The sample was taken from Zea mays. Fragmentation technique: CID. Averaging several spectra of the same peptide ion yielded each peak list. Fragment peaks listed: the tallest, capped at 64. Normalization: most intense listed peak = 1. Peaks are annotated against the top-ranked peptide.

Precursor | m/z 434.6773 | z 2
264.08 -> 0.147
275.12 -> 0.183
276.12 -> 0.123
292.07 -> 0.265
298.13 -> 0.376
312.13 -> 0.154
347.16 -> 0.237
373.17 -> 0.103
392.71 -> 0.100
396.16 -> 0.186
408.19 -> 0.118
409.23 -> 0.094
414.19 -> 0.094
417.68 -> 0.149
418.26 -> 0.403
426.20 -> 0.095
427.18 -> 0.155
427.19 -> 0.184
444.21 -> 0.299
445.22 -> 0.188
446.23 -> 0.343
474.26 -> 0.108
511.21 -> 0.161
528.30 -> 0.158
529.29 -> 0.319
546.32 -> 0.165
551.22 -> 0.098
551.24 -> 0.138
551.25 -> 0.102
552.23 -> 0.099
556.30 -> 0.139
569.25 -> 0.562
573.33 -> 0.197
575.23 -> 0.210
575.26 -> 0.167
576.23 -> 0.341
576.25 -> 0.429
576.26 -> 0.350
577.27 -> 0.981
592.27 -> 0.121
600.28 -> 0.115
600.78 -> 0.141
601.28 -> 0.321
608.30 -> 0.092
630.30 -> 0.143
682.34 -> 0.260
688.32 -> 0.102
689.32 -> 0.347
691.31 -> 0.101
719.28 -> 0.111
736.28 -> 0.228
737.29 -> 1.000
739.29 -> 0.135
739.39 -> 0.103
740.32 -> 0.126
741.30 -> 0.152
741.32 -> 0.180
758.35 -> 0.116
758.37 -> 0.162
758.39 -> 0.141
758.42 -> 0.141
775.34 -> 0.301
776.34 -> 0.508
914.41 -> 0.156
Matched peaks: 737.29 -> y6, 577.27 -> y5, 446.23 -> y4, 292.07 -> b2, 347.16 -> y3, 264.08 -> a2, 719.28 -> y6-H2O
Candidates, best first:
1) MC[Carbamidomethyl]MVGDR (confidence 0.99)
Formula: C32H57N11O11S3; Calculated mass: 867.3401 Da; Bond coverage: 4 of 6